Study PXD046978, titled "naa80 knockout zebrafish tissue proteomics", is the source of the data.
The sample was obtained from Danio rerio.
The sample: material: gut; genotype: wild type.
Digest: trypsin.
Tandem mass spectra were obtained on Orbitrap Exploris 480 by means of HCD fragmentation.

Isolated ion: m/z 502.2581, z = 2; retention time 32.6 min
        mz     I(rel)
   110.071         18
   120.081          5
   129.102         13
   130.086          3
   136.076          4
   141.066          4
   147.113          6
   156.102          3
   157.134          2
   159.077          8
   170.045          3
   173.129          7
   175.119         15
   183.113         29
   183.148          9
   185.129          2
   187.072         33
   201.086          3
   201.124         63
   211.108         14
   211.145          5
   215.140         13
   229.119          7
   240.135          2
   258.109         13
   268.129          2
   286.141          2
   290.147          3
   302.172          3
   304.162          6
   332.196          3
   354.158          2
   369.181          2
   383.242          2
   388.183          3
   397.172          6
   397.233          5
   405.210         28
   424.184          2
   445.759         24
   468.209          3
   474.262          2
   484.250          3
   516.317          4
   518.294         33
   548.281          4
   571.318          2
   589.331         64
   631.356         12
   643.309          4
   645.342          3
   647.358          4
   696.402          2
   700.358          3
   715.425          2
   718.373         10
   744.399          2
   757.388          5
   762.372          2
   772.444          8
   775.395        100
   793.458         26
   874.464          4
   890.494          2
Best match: EVGEALTER (confidence 99%)
Molecular formula: C41H70N12O17
Theoretical neutral mass: 1002.4982 Da
Precursor error: +3.4 ppm
Bond coverage: 8 of 8
Species: Danio rerio
Residues whose order the peaks leave open: none
Peak assignments:
y7	775.395
y5	589.331
a2	201.124
y4	518.294
GE internal	187.072
y3	405.210
y1	175.119
b2-18	211.108
LT internal	215.140
GEA internal	258.109
y6	718.373
GE-28 internal	159.077
b2	229.119
y2	304.162
b4-18	397.172
y7-18	757.388
y8	874.464
b5-18	468.209
y3-17	388.183
b7	700.358
EA internal	201.086
y5-18	571.318
b3	286.141
AL-28 internal	157.134
AL internal	185.129
b3-18	268.129